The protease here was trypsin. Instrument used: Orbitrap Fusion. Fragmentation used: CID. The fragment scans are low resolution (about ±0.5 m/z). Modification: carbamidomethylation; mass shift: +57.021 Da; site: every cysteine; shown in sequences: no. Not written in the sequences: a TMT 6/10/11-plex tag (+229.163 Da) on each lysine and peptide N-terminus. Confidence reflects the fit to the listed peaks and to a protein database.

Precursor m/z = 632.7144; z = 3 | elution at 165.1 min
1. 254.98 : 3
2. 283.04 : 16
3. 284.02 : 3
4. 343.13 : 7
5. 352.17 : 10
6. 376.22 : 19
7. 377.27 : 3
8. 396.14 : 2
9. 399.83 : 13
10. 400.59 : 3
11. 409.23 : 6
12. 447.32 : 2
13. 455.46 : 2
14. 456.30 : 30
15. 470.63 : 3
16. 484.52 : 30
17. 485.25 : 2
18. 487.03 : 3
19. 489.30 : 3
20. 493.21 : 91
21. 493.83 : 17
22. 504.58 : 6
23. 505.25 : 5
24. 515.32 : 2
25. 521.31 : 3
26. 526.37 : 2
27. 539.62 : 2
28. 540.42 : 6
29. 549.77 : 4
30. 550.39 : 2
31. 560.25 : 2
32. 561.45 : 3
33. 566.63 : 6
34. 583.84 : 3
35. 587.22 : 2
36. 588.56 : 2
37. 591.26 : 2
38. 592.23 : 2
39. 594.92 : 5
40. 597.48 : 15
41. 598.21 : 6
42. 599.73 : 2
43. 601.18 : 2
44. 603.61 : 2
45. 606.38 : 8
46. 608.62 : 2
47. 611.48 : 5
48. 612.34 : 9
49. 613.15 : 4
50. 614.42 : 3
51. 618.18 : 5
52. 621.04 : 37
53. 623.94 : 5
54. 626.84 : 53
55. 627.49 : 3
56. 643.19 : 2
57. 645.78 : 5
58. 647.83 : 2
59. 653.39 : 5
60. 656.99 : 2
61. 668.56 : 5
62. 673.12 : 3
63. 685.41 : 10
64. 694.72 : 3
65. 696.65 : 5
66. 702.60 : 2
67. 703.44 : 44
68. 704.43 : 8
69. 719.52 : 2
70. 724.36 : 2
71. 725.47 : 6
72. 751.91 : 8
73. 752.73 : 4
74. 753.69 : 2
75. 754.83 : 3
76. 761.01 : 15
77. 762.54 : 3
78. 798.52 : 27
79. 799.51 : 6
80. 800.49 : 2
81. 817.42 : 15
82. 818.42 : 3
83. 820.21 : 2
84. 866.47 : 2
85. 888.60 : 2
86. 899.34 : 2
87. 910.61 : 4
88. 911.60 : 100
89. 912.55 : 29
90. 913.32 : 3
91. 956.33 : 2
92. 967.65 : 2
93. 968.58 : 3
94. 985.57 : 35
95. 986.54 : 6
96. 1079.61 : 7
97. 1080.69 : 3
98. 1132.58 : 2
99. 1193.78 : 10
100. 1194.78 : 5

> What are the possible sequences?
ALVVWLPANPTEK
Estimated confidence: firm, 99%
Alternative assignments: none close

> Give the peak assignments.
y_4^2 352.17
y_1 376.22
y_1 iso1 377.27
b_5^2 399.83
b_6^2 456.30
y_7-H2O^2 484.52
y_7^2 493.21
y_2 505.25
b_9^2 597.48
y_3 606.38
b_4 612.34
b_4 iso1 613.15
parent-H2O^3 626.84
y_4-H2O 685.41
y_4 703.44
y_4 iso1 704.43
b_12^2 761.01
b_5 or y_12^2 798.52
y_5 817.42
y_5 iso1 818.42
y_6 888.60
b_6 911.60
b_6 iso1 912.55
y_7 985.57
y_7 iso1 986.54
b_8 1079.61
b_8 iso1 1080.69
b_9 1193.78
b_9 iso1 1194.78

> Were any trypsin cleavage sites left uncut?
Zero.